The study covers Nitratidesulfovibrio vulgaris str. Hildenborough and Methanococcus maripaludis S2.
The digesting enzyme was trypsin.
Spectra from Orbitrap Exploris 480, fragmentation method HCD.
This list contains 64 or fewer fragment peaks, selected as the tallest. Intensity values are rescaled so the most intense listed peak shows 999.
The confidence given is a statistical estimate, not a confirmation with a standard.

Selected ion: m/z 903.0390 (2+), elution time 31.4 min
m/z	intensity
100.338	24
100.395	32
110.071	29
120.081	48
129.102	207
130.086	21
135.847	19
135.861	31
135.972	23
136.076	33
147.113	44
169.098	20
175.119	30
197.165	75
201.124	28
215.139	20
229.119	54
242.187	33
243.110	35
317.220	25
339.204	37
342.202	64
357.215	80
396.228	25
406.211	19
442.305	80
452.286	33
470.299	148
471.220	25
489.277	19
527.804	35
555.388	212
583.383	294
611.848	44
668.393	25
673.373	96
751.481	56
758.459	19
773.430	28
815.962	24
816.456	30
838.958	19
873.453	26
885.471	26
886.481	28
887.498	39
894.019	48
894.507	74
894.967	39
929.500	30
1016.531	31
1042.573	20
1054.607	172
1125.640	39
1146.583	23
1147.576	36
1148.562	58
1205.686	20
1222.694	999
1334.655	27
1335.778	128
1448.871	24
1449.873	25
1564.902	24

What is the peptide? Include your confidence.
1. KLDILPAPAQGVIGVASR	very high

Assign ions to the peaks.
1222.694 y13, 583.383 b5, 555.388 a5, 1054.607 y11, 470.299 b4, 1335.778 y14, 357.215 b3, 442.305 a4, 342.202 int(LDI), 751.481 b7, 229.119 int(LD), 611.848 y13++, 1125.640 y12, 339.204 b3-H2O, 527.804 y11++, 242.187 b2, 452.286 b4-H2O, 175.119 y1, 201.124 int(LD-CO), 668.393 y14++, 1449.873 y15 13C, 1448.871 y15, 169.098 int(PA), 489.277 y5, 758.459 y8